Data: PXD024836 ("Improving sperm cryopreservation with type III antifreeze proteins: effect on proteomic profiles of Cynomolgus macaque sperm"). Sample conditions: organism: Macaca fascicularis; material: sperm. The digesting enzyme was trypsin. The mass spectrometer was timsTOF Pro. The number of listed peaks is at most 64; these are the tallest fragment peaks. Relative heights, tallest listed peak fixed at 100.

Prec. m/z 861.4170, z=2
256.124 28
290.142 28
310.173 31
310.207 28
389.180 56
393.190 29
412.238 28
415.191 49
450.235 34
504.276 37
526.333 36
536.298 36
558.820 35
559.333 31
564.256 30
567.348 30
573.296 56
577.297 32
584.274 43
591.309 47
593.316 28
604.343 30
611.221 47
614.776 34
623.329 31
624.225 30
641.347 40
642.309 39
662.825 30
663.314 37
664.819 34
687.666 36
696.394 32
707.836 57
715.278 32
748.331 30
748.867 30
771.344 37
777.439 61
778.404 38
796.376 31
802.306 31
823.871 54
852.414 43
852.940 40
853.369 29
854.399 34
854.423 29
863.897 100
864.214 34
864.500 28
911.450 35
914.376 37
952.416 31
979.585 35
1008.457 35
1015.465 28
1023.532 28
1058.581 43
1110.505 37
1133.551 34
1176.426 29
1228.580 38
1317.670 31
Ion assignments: none made
Best match: unidentified
Neutral mass: 1720.819 Da